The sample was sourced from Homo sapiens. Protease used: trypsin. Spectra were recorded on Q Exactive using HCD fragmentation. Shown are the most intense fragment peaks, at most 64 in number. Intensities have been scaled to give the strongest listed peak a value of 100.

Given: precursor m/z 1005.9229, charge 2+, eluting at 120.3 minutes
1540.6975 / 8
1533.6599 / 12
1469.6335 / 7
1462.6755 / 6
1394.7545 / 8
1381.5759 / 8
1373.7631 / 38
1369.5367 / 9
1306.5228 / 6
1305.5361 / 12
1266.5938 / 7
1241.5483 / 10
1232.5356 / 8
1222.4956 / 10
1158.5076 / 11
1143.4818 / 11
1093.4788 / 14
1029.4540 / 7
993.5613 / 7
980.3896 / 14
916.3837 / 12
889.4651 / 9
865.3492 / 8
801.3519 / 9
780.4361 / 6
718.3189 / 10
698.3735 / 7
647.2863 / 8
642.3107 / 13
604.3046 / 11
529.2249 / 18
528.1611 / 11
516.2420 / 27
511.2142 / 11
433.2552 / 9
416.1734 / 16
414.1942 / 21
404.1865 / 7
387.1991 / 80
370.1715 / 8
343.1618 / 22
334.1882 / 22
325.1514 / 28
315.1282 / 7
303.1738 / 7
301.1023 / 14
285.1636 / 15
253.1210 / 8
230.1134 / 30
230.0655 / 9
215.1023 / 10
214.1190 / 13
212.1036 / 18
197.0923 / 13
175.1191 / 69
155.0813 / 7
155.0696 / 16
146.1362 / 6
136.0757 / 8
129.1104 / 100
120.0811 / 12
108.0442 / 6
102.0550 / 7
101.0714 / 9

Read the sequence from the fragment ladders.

The 2+ precursor ion, m/z 1005.9229, has neutral mass 2009.831 Da.

y series, C-terminal residue first, counted from water plus a proton (19.018):
y1 175.1191: +156.1013 = R
y3 387.1991: +212.0800 = a gap consistent with D + P
y4 516.2420: +129.0429 = E
y5 647.2863: +131.0443 = M
y6 718.3189: +71.0326 = A
y7 865.3492: +147.0303 = M(+15.99)
y8 980.3896: +115.0404 = D
y9 1093.4788: +113.0892 = L/I
Gap between the last y ion and the whole peptide (MH+): 917.36 = a gap, not read here

b ladder from the N-terminus, baseline proton = 1.007:
b2 215.1023: +214.0950 = a gap consistent with D + V
b3 343.1618: +128.0595 = Q
b4 414.1942: +71.0324 = A
b5 529.2249: +115.0307 = D
b6 642.3107: +113.0858 = L/I

The complement of y 1093.4788 lies 276.06 from b 642.3107: a gap, not read here

Result: [214.0950]QADL[276.06]LDM[Oxidation]AME[212.0800]R, incomplete where a mass is shown. Mass does not tell L from I, so L stands for either.

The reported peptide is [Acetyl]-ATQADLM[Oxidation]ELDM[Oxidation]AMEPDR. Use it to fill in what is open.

Gap 214.0950 -> [Acetyl]-AT (214.095)
Gap 276.06 -> M[Oxidation]E (276.078)
Gap 212.0800 -> PD (212.080)
Peptide mass: 2009.838 Da (calculated).

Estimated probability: 99%
Assigned peaks:
ion	m/z
immonium Q	101.0714
immonium E	102.0550
y1	175.1191
b2-H2O	197.0923
internal TQ-H2O	212.1036
b2	215.1023
internal TQ	230.1134
internal QAD	315.1282
b3-H2O	325.1514
b3	343.1618
y3-NH3	370.1715
y3	387.1991
b4	414.1942
b5-H2O	511.2142
y4	516.2420
b5	529.2249
b6	642.3107
y5	647.2863
y6	718.3189
y7-CH4SO	801.3519
y7	865.3492
y8-CH4SO	916.3837
y8	980.3896
y9	1093.4788
y10-CH4SO	1158.5076
y10	1222.4956
y11	1369.5367
y13-CH4SO	1533.6599